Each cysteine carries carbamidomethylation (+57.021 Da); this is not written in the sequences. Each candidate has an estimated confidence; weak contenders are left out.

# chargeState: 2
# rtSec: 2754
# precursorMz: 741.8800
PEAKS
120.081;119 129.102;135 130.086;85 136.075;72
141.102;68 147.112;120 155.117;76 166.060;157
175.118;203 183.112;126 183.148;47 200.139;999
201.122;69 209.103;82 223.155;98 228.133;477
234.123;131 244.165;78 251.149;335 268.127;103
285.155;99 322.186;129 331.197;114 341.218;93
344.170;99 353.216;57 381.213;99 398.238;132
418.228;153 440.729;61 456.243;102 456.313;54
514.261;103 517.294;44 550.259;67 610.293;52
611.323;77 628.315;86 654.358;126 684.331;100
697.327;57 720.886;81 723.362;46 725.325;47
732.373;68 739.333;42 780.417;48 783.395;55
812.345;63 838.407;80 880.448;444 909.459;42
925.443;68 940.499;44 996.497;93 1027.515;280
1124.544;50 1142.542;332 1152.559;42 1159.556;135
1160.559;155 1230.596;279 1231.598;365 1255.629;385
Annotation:
147.11  y1
331.20  y3
418.23  y4
517.29  y5
654.36  y6
783.40  y7
880.45  y8
440.73  y8 2+
1027.52  y9
514.26  y9 2+
1142.54  y10
1255.63  y11
628.32  y11 2+
228.13  b2
341.22  b3
456.24  b4
1152.56  b10
129.10  y1-H2O
130.09  y1-NH3
1231.60  b11-H2O
200.14  a2
550.26  internal PQ(deam)HVS
120.08  F immonium
Hits:
  NILDFPQ(deam)HVSPSK | 0.99
Chemical formula: C67H103N17O21
Mass error: -4.0 ppm
Explained intensity: 55%
Bond coverage: 10 of 12
Stretches of unproven order: N1-I2, P11-S12

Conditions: Taxonomy: Homo sapiens. Recorded for this sample: run type: fraction series; strain: HEK293; material: cells; dose: 1 mg peptide; fraction: 04. The protease here was trypsin. Fragment ions were generated by HCD.